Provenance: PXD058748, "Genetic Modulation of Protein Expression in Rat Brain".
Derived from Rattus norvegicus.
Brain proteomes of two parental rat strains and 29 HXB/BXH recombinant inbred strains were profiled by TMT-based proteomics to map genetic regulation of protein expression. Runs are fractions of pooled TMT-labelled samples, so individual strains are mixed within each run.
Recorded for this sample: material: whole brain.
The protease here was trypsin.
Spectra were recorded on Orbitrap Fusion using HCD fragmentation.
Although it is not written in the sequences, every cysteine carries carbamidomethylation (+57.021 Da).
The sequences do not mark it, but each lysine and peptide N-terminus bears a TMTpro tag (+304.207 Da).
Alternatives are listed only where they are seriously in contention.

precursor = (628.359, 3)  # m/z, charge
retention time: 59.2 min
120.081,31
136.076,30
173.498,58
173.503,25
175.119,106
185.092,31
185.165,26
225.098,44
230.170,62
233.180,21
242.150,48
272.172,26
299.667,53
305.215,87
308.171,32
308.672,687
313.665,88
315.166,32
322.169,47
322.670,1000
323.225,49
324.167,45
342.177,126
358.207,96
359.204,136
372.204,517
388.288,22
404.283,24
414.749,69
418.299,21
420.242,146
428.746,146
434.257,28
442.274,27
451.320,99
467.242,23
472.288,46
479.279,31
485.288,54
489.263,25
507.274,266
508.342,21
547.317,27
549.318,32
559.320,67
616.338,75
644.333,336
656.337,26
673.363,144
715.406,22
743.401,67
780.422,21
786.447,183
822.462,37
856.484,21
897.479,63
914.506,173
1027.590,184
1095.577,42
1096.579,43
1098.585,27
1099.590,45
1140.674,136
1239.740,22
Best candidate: DSHVILQLNSIPSR
Conf.: 0.99
Cleavages seen: 12 of 13
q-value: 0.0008
Measured neutral mass: 1882.055 Da
Matched peaks:
120.081,31 [n/a]
136.076,30 [n/a]
173.498,58 [n/a]
173.503,25 [n/a]
175.119,106 [y1]
185.092,31 [int PS]
185.165,26 [n/a]
225.098,44 [int SH]
230.170,62 [n/a]
233.180,21 [n/a]
242.150,48 [int LQ]
272.172,26 [n/a]
299.667,53 [n/a]
305.215,87 [intact tag]
308.171,32 [n/a]
308.672,687 [n/a]
313.665,88 [b3-H2O^2]
315.166,32 [int LNS]
322.169,47 [n/a]
322.670,1000 [b3^2]
323.225,49 [n/a]
324.167,45 [int SHV]
342.177,126 [y3-NH3]
358.207,96 [n/a]
359.204,136 [y3]
372.204,517 [b4^2]
388.288,22 [n/a]
404.283,24 [n/a]
414.749,69 [n/a]
418.299,21 [n/a]
420.242,146 [b1]
428.746,146 [b5^2]
434.257,28 [n/a]
442.274,27 [n/a]
451.320,99 [n/a]
467.242,23 [n/a]
472.288,46 [y4]
479.279,31 [a2]
485.288,54 [b6^2]
489.263,25 [b2-H2O]
507.274,266 [b2]
508.342,21 [n/a]
547.317,27 [n/a]
549.318,32 [b7^2]
559.320,67 [y5]
616.338,75 [a3]
644.333,336 [b3]
656.337,26 [y6-NH3]
673.363,144 [y6]
715.406,22 [a4]
743.401,67 [b4]
780.422,21 [n/a]
786.447,183 [y7]
822.462,37 [n/a]
856.484,21 [b5]
897.479,63 [y8-NH3]
914.506,173 [y8]
1027.590,184 [y9]
1095.577,42 [n/a]
1096.579,43 [n/a]
1098.585,27 [n/a]
1099.590,45 [n/a]
1140.674,136 [y10]
1239.740,22 [y11]